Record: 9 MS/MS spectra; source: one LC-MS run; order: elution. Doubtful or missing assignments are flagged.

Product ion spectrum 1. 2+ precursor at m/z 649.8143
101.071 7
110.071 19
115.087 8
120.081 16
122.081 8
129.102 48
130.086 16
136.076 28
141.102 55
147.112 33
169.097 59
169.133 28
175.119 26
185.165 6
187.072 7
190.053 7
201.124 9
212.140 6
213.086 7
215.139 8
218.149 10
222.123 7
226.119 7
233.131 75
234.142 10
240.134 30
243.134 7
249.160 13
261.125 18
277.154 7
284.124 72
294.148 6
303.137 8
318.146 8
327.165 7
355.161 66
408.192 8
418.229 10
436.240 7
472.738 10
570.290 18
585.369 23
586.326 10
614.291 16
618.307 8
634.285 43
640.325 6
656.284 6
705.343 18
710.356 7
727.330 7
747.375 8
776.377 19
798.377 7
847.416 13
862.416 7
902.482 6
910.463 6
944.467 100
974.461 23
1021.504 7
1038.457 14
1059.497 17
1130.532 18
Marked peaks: nothing assigned
Top hit: no peptide assigned

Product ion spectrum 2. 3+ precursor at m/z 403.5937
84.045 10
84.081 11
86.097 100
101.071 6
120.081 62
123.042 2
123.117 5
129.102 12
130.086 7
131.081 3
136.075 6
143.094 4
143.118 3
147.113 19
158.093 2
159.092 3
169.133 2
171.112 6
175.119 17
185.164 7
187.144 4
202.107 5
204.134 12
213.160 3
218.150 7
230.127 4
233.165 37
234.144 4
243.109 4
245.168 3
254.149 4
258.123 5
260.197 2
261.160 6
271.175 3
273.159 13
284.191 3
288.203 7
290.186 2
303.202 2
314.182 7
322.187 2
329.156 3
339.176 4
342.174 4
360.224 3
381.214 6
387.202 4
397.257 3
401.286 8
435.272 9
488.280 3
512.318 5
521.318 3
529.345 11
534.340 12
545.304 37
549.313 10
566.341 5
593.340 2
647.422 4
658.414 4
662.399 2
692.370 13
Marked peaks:
y1 +R	175.119
y2 +L	288.203
y3 +I	401.286
y4 +Q	529.345
b5	566.341
y1-NH3	158.093
y2-NH3	271.175
y4-NH3	512.318
b3-NH3	339.176
b5-NH3	549.313
b6-NH3	662.399
a1	101.071
prec-H2O³⁺	397.257
Imm-Q-NH3	84.045
Imm-L/I	86.097
Top hit: QARPLIQILR at M+1 - confident, 99%
Chemical formula: C54H98N18O13

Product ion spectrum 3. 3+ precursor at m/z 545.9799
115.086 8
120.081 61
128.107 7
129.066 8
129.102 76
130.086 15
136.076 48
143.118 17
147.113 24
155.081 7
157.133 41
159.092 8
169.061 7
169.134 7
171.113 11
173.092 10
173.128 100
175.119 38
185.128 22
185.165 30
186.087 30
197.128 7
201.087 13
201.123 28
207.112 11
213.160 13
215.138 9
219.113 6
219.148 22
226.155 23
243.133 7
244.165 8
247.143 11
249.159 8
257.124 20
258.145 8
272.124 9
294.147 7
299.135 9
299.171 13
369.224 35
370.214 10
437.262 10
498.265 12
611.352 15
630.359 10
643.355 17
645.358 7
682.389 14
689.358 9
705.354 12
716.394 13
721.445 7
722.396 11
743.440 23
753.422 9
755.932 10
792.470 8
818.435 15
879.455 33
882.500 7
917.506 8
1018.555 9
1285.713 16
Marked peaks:
y1 +R	175.119
y3 +PP	369.224
y4 +E	498.265
y5 +L	611.352
y6 +A	682.389
y7 +A	753.422
b2 +LA	185.128
b9	882.500
b15-NH3²⁺	722.396
a2	157.133
Top hit: LADKLQAAAAALEPPR at M+1 - probable, 90%
Chemical formula: C72H123N21O22

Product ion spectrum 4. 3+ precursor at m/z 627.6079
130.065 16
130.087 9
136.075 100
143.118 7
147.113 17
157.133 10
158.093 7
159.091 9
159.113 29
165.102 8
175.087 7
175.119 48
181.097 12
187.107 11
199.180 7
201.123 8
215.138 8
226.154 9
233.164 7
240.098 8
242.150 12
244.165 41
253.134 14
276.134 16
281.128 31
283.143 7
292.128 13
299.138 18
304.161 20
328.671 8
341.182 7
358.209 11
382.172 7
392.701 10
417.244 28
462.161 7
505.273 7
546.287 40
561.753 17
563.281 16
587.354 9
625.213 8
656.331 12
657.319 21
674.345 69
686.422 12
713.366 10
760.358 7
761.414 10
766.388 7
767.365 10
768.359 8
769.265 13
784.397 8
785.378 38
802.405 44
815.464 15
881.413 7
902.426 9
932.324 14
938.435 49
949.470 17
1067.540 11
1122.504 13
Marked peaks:
y1 +R	175.119
y2 +E	304.161
y3 +I	417.244
y4 +E	546.287
y5 +Q	674.345
y6 +Q	802.405
y7 +F	949.470
b2 +YQ	292.128
y1-NH3	158.093
y5-H2O	656.331
y5-NH3	657.319
y5-H2O²⁺	328.671
y6-H2O	784.397
y6-NH3	785.378
y6-H2O²⁺	392.701
internal FQ	276.134
internal QW[Dioxidation]D	462.161
Imm-Y	136.075
Imm-W	159.091
Top hit: YQW[Dioxidation]DSGYFQQEIER - probable, 85%; else other - unlikely, 15%
Chemical formula: C84H113N21O29

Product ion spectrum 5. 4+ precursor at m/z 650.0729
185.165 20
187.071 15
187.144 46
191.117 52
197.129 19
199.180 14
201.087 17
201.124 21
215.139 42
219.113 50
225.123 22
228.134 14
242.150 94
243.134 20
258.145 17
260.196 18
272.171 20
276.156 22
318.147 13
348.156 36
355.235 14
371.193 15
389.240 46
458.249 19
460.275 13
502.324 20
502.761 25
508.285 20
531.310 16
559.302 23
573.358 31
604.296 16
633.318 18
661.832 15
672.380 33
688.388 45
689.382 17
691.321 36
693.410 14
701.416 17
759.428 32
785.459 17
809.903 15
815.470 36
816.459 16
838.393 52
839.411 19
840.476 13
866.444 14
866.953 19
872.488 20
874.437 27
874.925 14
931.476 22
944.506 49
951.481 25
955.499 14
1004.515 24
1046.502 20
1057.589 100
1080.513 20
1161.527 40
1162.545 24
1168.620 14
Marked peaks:
y2 +EK	276.156
y3 +L	389.240
y4 +I	502.324
y5 +A	573.358
y6 +D	688.388
y7 +A	759.428
y9 +GD	931.476
y10 +D	1046.502
y11 +D	1161.527
b11	1004.515
b11²⁺	502.761
b12²⁺ +L	559.302
y2-H2O	258.145
internal GAL	242.150
internal LM[Oxidation]G	318.147
internal ADAI	371.193
Top hit: KKAEASGGFGALM[Oxidation]GIDDGDADAILEK at M+2 - confident, 99%
Chemical formula: C110H179N29O41S

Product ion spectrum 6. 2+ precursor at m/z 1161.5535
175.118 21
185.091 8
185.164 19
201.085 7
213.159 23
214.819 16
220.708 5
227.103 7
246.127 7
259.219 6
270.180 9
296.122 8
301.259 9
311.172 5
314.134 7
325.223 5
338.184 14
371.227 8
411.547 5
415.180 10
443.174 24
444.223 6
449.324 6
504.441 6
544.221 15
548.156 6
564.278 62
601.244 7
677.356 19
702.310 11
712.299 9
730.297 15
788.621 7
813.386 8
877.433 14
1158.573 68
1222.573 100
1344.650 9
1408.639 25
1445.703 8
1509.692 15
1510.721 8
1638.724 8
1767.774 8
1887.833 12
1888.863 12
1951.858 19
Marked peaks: nothing assigned
Top hit: unidentified

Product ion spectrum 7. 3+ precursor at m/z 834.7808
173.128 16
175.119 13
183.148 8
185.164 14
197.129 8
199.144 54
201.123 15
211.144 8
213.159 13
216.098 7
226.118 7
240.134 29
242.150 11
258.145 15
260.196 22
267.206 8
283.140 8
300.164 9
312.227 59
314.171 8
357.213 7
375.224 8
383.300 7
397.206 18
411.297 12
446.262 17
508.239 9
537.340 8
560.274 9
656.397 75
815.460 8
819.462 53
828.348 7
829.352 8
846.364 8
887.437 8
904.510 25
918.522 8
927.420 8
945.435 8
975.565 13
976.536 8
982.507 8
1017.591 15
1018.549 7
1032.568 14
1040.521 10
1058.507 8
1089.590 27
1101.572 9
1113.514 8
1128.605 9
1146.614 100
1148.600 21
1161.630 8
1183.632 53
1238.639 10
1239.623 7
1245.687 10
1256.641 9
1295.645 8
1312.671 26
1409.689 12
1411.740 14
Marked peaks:
y2 +LK	260.196
y3 +D	375.224
y4 +A	446.262
y6 +PI	656.397
y7 +Y	819.462
y8 +V	918.522
y9 +G	975.565
y10 +G	1032.568
y11 +G	1089.590
y12 +G	1146.614
y13 +V	1245.687
b2 +VV	199.144
b3 +L	312.227
b4 +V	411.297
b13	1256.641
y3-H2O	357.213
y12-H2O	1128.605
b6-H2O	537.340
b13-H2O	1238.639
b13-NH3	1239.623
a4	383.300
internal VT-CO	173.128
internal PI-CO	183.148
internal VL-CO	185.164
internal VT	201.123
internal PI	211.144
internal VL	213.159
internal NT	216.098
internal VTG-H2O	240.134
internal VTG	258.145
internal PIAD	397.206
Top hit: VVLVGSVTGNDNTVGGGGVYPIADLK at M+1 - confident, 99%
Chemical formula: C110H181N29O37

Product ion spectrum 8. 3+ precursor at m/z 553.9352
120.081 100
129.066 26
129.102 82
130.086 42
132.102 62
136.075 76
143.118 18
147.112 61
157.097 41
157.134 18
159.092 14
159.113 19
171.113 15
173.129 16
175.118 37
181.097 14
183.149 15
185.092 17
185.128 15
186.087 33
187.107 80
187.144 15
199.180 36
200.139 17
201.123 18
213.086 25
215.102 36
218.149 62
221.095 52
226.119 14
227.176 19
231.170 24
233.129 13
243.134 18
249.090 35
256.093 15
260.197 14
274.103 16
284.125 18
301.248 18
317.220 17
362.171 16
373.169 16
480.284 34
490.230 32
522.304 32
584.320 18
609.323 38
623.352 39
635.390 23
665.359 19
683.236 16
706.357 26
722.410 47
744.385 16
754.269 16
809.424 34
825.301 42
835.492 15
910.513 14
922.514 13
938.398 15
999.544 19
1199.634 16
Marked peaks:
y1 +K	147.112
y2 +A	218.149
y3 +V	317.220
y3²⁺	159.113
y4 +Y	480.284
y5 +E	609.323
y6 +L	722.410
y7 +L	835.492
y11	1199.634
y13²⁺ +PD	706.357
b2 +M[Oxidation]T	249.090
b6	683.236
b7 +A	754.269
b8 +A	825.301
b9 +L	938.398
y1-H2O	129.102
y1-NH3	130.086
y2-H2O	200.139
y2-NH3	201.123
b2-CH4SO	185.092
a2	221.095
internal PDA	284.125
Imm-Y	136.075
Top hit: M[Oxidation]TPDAEAALLEYVAK plus a sodium ion in place of a proton (+21.982 Da), site not determined - probable, 90%

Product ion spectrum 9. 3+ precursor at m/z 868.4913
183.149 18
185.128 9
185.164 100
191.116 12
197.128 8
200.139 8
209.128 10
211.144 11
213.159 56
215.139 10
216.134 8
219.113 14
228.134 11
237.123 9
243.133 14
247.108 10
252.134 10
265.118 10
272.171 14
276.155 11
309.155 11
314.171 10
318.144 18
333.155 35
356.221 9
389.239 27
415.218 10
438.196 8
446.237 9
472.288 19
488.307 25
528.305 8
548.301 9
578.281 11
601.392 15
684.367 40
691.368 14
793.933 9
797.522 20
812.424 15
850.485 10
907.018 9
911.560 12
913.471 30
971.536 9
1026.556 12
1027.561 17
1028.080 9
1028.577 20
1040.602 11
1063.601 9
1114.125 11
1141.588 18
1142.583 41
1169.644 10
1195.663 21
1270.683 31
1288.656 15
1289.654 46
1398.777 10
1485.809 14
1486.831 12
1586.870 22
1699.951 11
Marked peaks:
y2 +EK	276.155
y3 +L	389.239
y4 +V	488.307
y5 +L	601.392
y7 +PV	797.522
y8 +N	911.560
y9 +E	1040.602
y10 +E	1169.644
y11 +T	1270.683
y12 +K	1398.777
y13 +S	1485.809
y14 +T	1586.870
y14²⁺	793.933
y15 +I	1699.951
y15²⁺	850.485
y16²⁺ +I	907.018
y17²⁺ +E	971.536
y18²⁺ +L	1028.080
y19²⁺ +A	1063.601
y20²⁺ +T	1114.125
y21²⁺ +Y	1195.663
b2 +IV	213.159
b5 +YTA	548.301
a2	185.164
internal AL	185.128
internal PV	197.128
internal IT	215.139
internal SK	216.134
internal YT-CO	237.123
internal LE	243.133
internal YT-H2O	247.108
internal YT	265.118
internal ALE	314.171
internal TALE	415.218
y18²⁺ 13C	1028.577
Top hit: IVYTALEIITSKTEENPVLVLEK at M+1 - confident, 99%
Chemical formula: C119H200N26O38

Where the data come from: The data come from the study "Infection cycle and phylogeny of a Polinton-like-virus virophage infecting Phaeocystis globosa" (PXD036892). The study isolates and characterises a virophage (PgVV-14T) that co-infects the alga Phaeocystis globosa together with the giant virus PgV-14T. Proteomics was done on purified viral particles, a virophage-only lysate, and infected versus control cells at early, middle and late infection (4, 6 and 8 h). Conditions of this sample: method: Q Exactive HF. Cleavage enzyme: trypsin. Peptides were fragmented with HCD.